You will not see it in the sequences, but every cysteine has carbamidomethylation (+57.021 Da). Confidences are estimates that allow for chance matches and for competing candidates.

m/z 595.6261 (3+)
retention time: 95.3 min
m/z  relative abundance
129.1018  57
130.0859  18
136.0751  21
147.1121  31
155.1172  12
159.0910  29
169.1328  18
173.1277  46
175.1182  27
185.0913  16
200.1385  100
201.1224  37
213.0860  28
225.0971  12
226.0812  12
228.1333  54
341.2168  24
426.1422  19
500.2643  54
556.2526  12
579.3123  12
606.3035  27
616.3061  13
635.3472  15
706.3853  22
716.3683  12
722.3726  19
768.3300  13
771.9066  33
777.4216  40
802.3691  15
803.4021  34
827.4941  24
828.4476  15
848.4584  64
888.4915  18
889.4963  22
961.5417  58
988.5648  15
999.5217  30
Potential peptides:
1. QNMSIPDPVSHGDFLK	fairly confident
Elemental formula: C78H121N21O25S
Monoisotopic mass: 1783.8563 Da
Bond coverage: 6 of 15
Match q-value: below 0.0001
Protein: Tripartite motif containing 16 (trim16, A0A671XPR1)
Organism: Sparus aurata
Observed mass: 1783.856 Da
Order not fixed by the main ion series: Q1-I5, P6-D7, P8-V9, G12-L15
Ions assigned: 147.1121 is y1+ | 579.3123 is y5+ | 716.3683 is y6+ | 803.4021 is y7+ | 999.5217 is y9+ | 500.2643 is y9++ | 606.3035 is y11++ | 129.1018 is y1-H2O+ | 130.0859 is y1-NH3+ | 225.0971 is b2-H2O+ | 226.0812 is b2-NH3+ | 556.2526 is b5-H2O+ | 768.3300 is b7-H2O+
Probable co-eluting peptide: NILAAASPYIR/2 at m/z 594.84, with 175.1182 is y1+ | 228.1333 is b2+ | 341.2168 is b3+ | 635.3472 is y5+ | 706.3853 is y6+ | 777.4216 is y7+ | 848.4584 is y8+ | 961.5417 is y9+

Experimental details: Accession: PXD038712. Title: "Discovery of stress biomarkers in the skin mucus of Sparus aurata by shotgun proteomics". The sample was prepared from Sparus aurata. Proteins were proteolysed with trypsin. Instrument: Q Exactive.